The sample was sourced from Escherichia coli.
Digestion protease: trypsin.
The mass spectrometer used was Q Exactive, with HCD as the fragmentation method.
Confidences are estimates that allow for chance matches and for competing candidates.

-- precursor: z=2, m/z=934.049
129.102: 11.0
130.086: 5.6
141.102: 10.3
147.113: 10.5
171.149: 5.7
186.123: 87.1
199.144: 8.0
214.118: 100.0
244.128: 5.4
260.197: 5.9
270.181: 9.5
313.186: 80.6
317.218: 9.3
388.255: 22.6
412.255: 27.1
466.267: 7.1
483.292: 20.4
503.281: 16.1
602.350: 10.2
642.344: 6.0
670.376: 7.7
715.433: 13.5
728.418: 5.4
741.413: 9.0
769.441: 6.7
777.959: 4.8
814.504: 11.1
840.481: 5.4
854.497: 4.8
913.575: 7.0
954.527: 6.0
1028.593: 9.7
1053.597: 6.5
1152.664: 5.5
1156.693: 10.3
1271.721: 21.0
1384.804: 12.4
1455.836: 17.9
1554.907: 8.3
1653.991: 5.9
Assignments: 147.113 is y1; 260.197 is y2; 317.218 is y3; 388.255 is y4; 503.281 is y5; 602.350 is y6; 715.433 is y7; 814.504 is y8; 913.575 is y9; 1028.593 is y10; 1156.693 is y11; 1271.721 is y12; 1384.804 is y13; 1455.836 is y14; 728.418 is y14 2+; 1554.907 is y15; 777.959 is y15 2+; 1653.991 is y16; 214.118 is b2; 313.186 is b3; 412.255 is b4; 483.292 is b5; 954.527 is b9; 1053.597 is b10; 1152.664 is b11; 129.102 is y1-H2O; 130.086 is y1-NH3; 769.441 is y15-NH3 2+; 186.123 is a2; 171.149 is internal-VV-CO; 199.144 is internal-VV; 244.128 is internal-DK; 270.181 is internal-VVA
Possible sequences:
1. (cam)-GVVVAIDKDVVLVDAGLK (likely, 70%)
Measured neutral mass: 1866.083 Da